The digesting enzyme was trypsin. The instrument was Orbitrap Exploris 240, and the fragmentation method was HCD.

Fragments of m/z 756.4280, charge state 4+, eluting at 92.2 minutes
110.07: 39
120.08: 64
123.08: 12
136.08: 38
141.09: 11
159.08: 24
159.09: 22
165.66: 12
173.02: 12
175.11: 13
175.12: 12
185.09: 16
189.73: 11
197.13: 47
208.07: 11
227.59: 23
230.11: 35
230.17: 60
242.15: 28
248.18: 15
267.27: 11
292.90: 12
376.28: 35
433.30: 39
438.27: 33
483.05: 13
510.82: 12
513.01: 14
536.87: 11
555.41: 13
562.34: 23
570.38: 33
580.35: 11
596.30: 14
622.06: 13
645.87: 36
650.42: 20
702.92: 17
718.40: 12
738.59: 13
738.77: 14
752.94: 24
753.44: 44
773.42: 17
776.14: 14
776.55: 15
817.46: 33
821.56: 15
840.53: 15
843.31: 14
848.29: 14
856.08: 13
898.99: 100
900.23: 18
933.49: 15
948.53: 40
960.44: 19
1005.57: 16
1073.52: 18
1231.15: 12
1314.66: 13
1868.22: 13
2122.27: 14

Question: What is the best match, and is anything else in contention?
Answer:
1) TGAFSIPVIQIVYETLK[TMT6plex]DQQEGK[TMT6plex] [firm, 99%]

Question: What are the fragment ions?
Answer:
* 120.08 = imm(F)
* 136.08 = imm(Y)
* 159.08 = b2
* 230.11 = b3
* 230.17 = whole tag
* 376.28 = y1
* 433.30 = y2
* 438.27 = internal PVIQ
* 562.34 = y3
* 645.87 = y7(2+)
* 650.42 = internal PVIQIV
* 752.94 = y9(2+)
* 773.42 = b8
* 817.46 = y10(2+)
* 898.99 = y11(2+)
* 933.49 = y6
* 948.53 = y12(2+)

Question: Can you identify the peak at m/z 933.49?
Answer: m/z 933.49 represents y6, namely the last 6 residues (DQQEGK), charge 1+.

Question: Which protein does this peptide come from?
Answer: ATP-dependent RNA helicase DDX1 (Ddx1, Q91VR5), residues 53 to 75.